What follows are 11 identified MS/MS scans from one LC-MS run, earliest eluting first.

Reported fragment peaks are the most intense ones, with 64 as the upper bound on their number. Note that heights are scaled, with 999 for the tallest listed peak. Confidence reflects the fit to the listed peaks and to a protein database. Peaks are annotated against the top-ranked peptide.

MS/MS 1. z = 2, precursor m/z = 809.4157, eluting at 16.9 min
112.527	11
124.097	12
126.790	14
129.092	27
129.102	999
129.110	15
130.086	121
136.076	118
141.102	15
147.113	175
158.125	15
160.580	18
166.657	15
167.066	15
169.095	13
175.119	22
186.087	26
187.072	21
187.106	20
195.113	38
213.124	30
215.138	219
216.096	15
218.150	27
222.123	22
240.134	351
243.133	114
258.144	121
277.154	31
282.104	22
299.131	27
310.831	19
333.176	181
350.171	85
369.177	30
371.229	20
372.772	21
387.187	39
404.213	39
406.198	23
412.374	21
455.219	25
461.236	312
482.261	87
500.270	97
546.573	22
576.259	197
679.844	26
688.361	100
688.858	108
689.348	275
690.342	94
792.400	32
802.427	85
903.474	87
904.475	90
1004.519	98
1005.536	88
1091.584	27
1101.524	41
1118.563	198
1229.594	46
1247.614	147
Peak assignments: 147.113 y1 +K | 333.176 y3 +GE | 404.213 y4 +A | 461.236 y5 +G | 576.259 y6 +D | 689.348 y7 +I | 802.427 y8 +I | 903.474 y9 +T | 1004.519 y10 +T | 1118.563 y11 +N | 1247.614 y12 +E | 688.361 y13(2+) +K | 243.133 b2 +IE | 371.229 b3 +K | 500.270 b4 +E | 129.102 y1-18 | 130.086 y1-17 | 258.144 y2-18 | 387.187 y4-17 | 1101.524 y11-17 | 1229.594 y12-18 | 679.844 y13-17(2+) | 482.261 b4-18 | 215.138 a2 | 186.087 int GAG | 187.072 int GE | 216.096 int NT | 688.858 y13(2+) iso1 | 904.475 y9 iso1
Candidate: IEKENTTIIDGAGEK
Estimated probability: 0.90
Other possibilities: none in contention
Molecular formula: C68H116N18O27
Monoisotopic mass: 1616.8257 Da
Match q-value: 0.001
Residues whose order the peaks leave open: I1-E2, G13-E14

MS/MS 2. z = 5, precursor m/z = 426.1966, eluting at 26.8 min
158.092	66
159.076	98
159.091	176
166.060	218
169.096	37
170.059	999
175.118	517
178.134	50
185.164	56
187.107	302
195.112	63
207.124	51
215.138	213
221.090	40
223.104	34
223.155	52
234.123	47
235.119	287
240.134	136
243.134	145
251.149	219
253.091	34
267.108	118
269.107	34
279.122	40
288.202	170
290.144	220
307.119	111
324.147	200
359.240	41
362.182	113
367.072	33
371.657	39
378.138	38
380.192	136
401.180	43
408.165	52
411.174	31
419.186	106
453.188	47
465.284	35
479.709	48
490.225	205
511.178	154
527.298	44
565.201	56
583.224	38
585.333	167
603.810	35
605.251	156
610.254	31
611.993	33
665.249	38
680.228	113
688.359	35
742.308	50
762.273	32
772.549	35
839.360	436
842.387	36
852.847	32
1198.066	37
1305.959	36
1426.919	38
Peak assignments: 175.118 y1 +R | 290.144 y2 +D | 419.186 y3 +E | 490.225 y4 +A | 605.251 y5 +D | 742.308 y6 +H | 371.657 y6(2+) | 839.360 y7 +P | 324.147 b2 +WH | 453.188 b3 +E | 158.092 y1-17 | 401.180 y3-18 | 411.174 y7-18(2+) | 479.709 y8-18(2+) | 362.182 int EIH-18 | 380.192 int EIH | 511.178 int HEED | 665.249 int PHDAED | 159.091 imm W
Candidate: WHEEDVLEIHPHDAEDR
Estimated probability: 0.99
Other possibilities: none in contention
Molecular formula: C92H131N27O32
Monoisotopic mass: 2125.9453 Da
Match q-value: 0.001
Residues whose order the peaks leave open: W1-H2, E4-H10

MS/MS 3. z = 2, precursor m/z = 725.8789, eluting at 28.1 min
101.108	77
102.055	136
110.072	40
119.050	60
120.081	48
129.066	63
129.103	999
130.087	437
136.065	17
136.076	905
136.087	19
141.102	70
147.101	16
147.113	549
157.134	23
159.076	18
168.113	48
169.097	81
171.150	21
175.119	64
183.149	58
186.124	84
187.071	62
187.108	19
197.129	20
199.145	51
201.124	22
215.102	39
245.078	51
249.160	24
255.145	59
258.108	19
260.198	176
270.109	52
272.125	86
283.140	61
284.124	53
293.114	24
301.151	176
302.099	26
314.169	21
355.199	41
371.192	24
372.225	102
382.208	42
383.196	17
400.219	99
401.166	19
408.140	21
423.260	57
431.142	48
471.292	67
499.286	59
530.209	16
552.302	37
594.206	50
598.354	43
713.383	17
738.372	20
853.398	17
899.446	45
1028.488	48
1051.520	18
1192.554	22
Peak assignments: 147.113 y1 +K | 260.198 y2 +I | 423.260 y3 +Y | 552.302 y4 +E | 738.372 y6 +AD | 853.398 y7 +D | 1051.520 y9 +VV | 186.124 b2 +KG | 301.151 b3 +D | 400.219 b4 +V | 499.286 b5 +V | 598.354 b6 +V | 713.383 b7 +D | 899.446 b9 +AD | 1028.488 b10 +E | 129.103 y1-18 | 130.087 y1-17 | 168.113 b2-18 | 169.097 b2-17 | 283.140 b3-18 | 284.124 b3-17 | 382.208 b4-18 | 383.196 b4-17 | 101.108 a1 | 372.225 a4 | 471.292 a5 | 159.076 int DA-28 | 171.150 int VV-28 | 187.071 int DA | 187.108 int DV-28 | 199.145 int VV | 215.102 int DV | 245.078 int DE | 272.125 int GDV | 293.114 int EY | 302.099 int DAD | 314.169 int DVV | 371.192 int GDVV | 401.166 int VDAD | 408.140 int DEY | 431.142 int DADE | 102.055 imm E | 136.076 imm Y
Candidate: KGDVVVDADEYIK
Estimated probability: 0.90
Other possibilities: none in contention
Molecular formula: C64H103N15O23
Monoisotopic mass: 1449.7351 Da
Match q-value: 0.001
Residues whose order the peaks leave open: K1-G2, A8-D9

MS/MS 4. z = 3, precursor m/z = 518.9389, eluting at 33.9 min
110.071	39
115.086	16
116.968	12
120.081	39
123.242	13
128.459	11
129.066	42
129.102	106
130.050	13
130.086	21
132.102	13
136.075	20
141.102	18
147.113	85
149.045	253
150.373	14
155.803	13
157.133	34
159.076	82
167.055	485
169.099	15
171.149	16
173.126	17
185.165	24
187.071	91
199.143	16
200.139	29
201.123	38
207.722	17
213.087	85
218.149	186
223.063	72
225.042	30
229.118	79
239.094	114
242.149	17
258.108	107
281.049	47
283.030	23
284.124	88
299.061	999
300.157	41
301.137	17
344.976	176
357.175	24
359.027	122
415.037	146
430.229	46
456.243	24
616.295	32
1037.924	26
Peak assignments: 147.113 y1 +K | 218.149 y2 +A | 430.229 y4 +PD | 616.295 y6 +DA | 129.066 b2 +AG | 258.108 b3 +E | 357.175 b4 +V | 456.243 b5 +V | 129.102 y1-18 | 130.086 y1-17 | 200.139 y2-18 | 201.123 y2-17
Candidate: AGEVVIDAAIDAPDAK
Estimated probability: 0.90
Other possibilities: none in contention
Molecular formula: C67H111N17O25
Monoisotopic mass: 1553.7937 Da
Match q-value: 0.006
Residues whose order the peaks leave open: A1-G2, I6-I10, D11-A12, P13-D14

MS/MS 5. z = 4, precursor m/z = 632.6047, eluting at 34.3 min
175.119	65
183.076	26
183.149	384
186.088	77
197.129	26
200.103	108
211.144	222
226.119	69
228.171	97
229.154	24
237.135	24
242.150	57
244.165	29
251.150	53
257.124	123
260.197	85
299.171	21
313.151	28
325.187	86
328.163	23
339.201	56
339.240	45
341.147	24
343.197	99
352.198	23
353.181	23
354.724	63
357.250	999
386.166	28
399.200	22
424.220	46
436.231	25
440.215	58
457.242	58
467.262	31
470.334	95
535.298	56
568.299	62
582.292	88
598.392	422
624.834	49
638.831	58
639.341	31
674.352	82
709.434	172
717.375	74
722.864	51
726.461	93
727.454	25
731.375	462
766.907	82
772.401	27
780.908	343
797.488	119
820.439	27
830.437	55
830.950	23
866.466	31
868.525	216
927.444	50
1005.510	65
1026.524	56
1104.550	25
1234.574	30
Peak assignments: 260.197 y2 +IK | 357.250 y3 +P | 470.334 y4 +L | 598.392 y6 +GA | 797.488 y8 +AQ | 868.525 y9 +A | 228.171 b2 +VK | 343.197 b3 +D | 457.242 b4 +N | 927.444 b9 | 1026.524 b10 +V | 582.292 b11(2+) +H | 638.831 b12(2+) +L | 674.352 b13(2+) +A | 731.375 b14(2+) +N | 780.908 b15(2+) +V | 830.437 b16(2+) +V | 339.240 y3-18 | 211.144 b2-17 | 325.187 b3-18 | 440.215 b4-17 | 722.864 b14-17(2+) | 772.401 b15-17(2+) | 186.088 int GQ | 200.103 int AQ | 237.135 int VH | 242.150 int VAA | 251.150 int HL | 257.124 int AQG | 299.171 int LAN | 313.151 int NPT | 328.163 int AAQG | 339.201 int GALP | 436.231 int HLAN
Candidate: VKDNPTSGQVHLANVVAAQGALPIK
Estimated probability: 0.99
Other possibilities: none in contention
Molecular formula: C111H187N33O34
Monoisotopic mass: 2526.3918 Da
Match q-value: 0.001
Residues whose order the peaks leave open: V1-K2, P5-Q9, A18-Q19, G20-A21, I24-K25

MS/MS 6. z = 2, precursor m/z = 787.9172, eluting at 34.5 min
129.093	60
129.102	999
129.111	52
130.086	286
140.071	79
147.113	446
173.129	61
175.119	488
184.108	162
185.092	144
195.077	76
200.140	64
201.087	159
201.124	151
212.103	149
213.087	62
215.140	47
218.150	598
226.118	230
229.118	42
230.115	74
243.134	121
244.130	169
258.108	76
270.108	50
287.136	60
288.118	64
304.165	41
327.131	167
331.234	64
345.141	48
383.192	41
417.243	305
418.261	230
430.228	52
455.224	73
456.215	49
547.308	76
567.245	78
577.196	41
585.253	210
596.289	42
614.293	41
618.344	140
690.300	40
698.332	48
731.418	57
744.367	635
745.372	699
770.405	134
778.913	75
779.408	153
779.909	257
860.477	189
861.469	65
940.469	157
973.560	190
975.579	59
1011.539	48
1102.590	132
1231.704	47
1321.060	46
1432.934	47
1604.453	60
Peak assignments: 147.113 y1 +K | 218.150 y2 +A | 331.234 y3 +L | 418.261 y4 +S | 547.308 y5 +E | 618.344 y6 +A | 731.418 y7 +L | 860.477 y8 +E | 973.560 y9 +L | 1102.590 y10 +E | 230.115 b2 +QT | 345.141 b3 +D | 129.102 y1-18 | 130.086 y1-17 | 200.140 y2-18 | 201.124 y2-17 | 212.103 b2-18 | 213.087 b2-17 | 327.131 b3-18 | 455.224 b4-18 | 456.215 b4-17 | 585.253 b5-17 | 698.332 b6-17 | 940.469 b8-17 | 614.293 b11-17(2+) | 778.913 p-18(2+) | 779.408 p-17(2+) | 270.108 int AES-18 | 288.118 int AES | 779.909 p-17(2+) iso1
Candidate: QTDKELELAESLAK
Estimated probability: 0.99
Other possibilities: none in contention
Molecular formula: C67H115N17O26
Monoisotopic mass: 1573.8199 Da
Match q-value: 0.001
Residues whose order the peaks leave open: Q1-T2

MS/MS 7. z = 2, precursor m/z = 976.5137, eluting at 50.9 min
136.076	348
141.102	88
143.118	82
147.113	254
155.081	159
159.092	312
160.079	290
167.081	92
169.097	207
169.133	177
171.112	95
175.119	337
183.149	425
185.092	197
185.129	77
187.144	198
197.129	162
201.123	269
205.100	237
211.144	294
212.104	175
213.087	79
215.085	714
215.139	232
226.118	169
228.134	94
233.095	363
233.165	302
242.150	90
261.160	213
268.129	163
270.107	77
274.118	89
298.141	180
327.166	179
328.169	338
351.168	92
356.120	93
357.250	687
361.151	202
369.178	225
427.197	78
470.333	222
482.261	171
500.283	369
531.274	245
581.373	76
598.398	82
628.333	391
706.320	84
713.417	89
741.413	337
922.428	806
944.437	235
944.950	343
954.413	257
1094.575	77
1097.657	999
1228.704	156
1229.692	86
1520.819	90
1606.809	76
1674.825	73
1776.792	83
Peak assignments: 147.113 y1 +K | 357.250 y3 +PI | 470.333 y4 +L | 598.398 y5 +Q | 1097.657 y10 | 1228.704 y11 +M | 233.095 b2 +MT | 215.085 b2-18 | 328.169 b3-18 | 706.320 b7-18 | 1674.825 b16-18 | 205.100 a2 | 628.333 int PSTTLQ
Candidate: MTLSGSFMPSTTLQLPIK
Estimated probability: 0.90
Other possibilities: none in contention
Molecular formula: C87H146N20O26S2
Monoisotopic mass: 1951.0159 Da
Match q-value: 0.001
Residues whose order the peaks leave open: M1-T2, L3-F7, P9-L13, P16-I17

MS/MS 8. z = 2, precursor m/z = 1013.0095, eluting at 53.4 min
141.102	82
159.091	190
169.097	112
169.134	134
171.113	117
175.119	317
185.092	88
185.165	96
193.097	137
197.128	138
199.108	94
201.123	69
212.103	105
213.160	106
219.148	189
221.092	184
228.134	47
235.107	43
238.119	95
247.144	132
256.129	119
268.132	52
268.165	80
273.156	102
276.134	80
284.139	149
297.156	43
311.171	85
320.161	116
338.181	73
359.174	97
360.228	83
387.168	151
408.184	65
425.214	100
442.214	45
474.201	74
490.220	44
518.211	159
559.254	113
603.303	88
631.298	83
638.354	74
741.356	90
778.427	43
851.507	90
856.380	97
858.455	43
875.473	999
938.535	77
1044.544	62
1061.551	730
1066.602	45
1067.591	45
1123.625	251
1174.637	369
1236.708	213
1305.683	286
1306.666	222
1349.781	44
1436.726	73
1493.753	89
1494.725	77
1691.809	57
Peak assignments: 175.119 y1 +R | 338.181 y2 +Y | 778.427 y7 | 875.473 y8 +P | 1061.551 y9 +W | 1174.637 y10 +I | 1305.683 y11 +M | 1436.726 y12 +M | 1493.753 y13 +G | 247.144 b2 +VF | 858.455 y8-17 | 219.148 a2 | 141.102 int PA-28 | 169.097 int PA | 171.113 int PT-28 | 185.092 int SP | 199.108 int PT | 235.107 int FS | 238.119 int PTG-18 | 256.129 int PTG | 284.139 int WP | 387.168 int PTGM | 425.214 int PAANA | 518.211 int PTGMM | 631.298 int PTGMMI | 159.091 imm W
Candidate: VFSPTGMMIWPAANAIYR
Estimated probability: 0.99
Other possibilities: none in contention
Molecular formula: C94H141N23O23S2
Monoisotopic mass: 2024.0012 Da
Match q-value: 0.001
Residues whose order the peaks leave open: V1-F2, S3-T5, A12-I16

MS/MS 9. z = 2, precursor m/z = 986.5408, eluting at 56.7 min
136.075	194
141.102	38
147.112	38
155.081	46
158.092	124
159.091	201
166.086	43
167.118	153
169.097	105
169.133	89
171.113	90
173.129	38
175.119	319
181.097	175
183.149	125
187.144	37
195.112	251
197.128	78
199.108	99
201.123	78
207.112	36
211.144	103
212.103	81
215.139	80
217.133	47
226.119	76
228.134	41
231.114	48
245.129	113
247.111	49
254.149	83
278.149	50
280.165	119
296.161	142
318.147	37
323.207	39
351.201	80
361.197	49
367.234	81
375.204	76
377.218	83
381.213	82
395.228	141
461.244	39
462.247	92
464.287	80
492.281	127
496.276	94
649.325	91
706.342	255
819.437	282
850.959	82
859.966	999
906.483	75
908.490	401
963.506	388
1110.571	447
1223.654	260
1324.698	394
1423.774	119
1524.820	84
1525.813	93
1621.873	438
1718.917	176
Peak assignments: 175.119 y1 +R | 361.197 y2 +W | 462.247 y3 +T | 906.483 y7 | 963.506 y8 +G | 1110.571 y9 +F | 1223.654 y10 +L | 1324.698 y11 +T | 1423.774 y12 +V | 1524.820 y13 +T | 1621.873 y14 +P | 1718.917 y15 +P | 859.966 y15(2+) | 908.490 y16(2+) +P | 254.149 b3 +GVP | 351.201 b4 +P | 158.092 y1-17 | 850.959 y15-18(2+) | 323.207 a4 | 167.118 int PP-28 | 169.133 int VP-28 | 171.113 int PT-28 | 173.129 int TV-28 | 181.097 int PT-18 | 187.144 int TL-28 | 195.112 int PP | 197.128 int VP | 199.108 int PT | 201.123 int TV | 215.139 int TL | 217.133 int PF-28 | 245.129 int PF | 278.149 int PPT-18 | 296.161 int PPT | 395.228 int PPTV | 492.281 int PPPTV | 496.276 int PPTVT | 159.091 imm W | 1525.813 y13 iso1
Candidate: GVPPPTVTLFGSPFITWR
Estimated probability: 0.99
Other possibilities: none in contention
Molecular formula: C96H142N22O23
Monoisotopic mass: 1971.0618 Da
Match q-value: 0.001
Residues whose order the peaks leave open: G1-V2, S12-I15

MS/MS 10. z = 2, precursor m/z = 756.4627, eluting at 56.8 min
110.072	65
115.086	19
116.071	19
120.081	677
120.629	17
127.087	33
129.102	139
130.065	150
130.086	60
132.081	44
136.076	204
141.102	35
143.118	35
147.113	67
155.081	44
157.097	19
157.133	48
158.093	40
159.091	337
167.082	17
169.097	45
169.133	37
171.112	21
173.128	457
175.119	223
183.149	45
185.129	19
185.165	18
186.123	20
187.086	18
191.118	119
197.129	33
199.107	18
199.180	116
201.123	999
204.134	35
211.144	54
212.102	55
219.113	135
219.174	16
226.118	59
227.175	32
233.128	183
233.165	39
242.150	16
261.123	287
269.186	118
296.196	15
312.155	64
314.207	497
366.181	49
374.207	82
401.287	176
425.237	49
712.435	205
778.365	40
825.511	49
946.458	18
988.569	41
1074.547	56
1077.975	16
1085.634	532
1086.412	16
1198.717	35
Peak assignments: 175.119 y1 +R | 401.287 y3 +LL | 712.435 y6 +PVD | 825.511 y7 +L | 1085.634 y9 +PY | 1198.717 y10 +I | 201.123 b2 +SL | 314.207 b3 +I | 158.093 y1-17 | 296.196 b3-18 | 173.128 a2 | 169.133 int PV-28 | 183.149 int IP-28 | 197.129 int PV | 199.180 int LI-28 | 211.144 int IP | 227.175 int LI | 233.128 int PY-28 | 261.123 int PY | 312.155 int PVD | 374.207 int IPY | 425.237 int LPVD | 136.076 imm Y
Candidate: SLIIPYLPVDLLR
Estimated probability: 0.99
Other possibilities: none in contention
Molecular formula: C73H122N16O18
Monoisotopic mass: 1510.9123 Da
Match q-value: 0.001
Residues whose order the peaks leave open: S1-L2, P5-Y6, P8-D10

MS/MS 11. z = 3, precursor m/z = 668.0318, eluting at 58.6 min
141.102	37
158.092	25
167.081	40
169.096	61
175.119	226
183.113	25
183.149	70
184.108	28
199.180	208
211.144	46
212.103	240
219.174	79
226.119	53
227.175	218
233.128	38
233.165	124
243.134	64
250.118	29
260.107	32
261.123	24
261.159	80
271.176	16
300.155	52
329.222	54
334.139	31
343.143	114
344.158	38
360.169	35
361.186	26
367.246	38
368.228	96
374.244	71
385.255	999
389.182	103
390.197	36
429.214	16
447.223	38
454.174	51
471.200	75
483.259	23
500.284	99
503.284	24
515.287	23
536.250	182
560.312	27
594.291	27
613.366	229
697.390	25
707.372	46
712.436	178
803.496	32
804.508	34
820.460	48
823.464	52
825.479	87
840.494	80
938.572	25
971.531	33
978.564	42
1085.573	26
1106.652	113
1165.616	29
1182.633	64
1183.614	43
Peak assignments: 175.119 y1 +R | 385.255 y3 +PL | 500.284 y4 +D | 613.366 y5 +L | 712.436 y6 +V | 840.494 y7 +Q | 971.531 y8 +M | 1085.573 y9 +N | 1182.633 y10 +P | 227.175 b2 +IL | 374.244 b3 +F | 820.460 b7 | 158.092 y1-17 | 271.176 y2-17 | 367.246 y3-18 | 368.228 y3-17 | 483.259 y4-17 | 823.464 y7-17 | 199.180 a2 | 183.149 int PL-28 | 184.108 int PN-28 | 211.144 int PL | 212.103 int PN | 233.165 int LF-28 | 243.134 int LE | 260.107 int MQ | 261.159 int LF | 300.155 int LEG | 334.139 int EGF | 343.143 int PNM | 447.223 int FLEG | 471.200 int PNMQ | 503.284 int LFLE
Candidate: ILFLEGFPNMQVLDPLR
Estimated probability: 0.99
Other possibilities: none in contention
Molecular formula: C94H148N22O24S
Monoisotopic mass: 2001.0758 Da
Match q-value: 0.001
Residues whose order the peaks leave open: L4-F7, P15-L16

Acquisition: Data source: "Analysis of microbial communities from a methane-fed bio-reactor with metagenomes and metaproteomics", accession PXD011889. The sample: organism: bioreactor microbial community (Methylocystis, Pseudoxanthomonas, Meiothermus); treatment: methane with selenate as electron acceptor. Digestion enzyme: trypsin. These are HCD spectra acquired on Q Exactive Plus.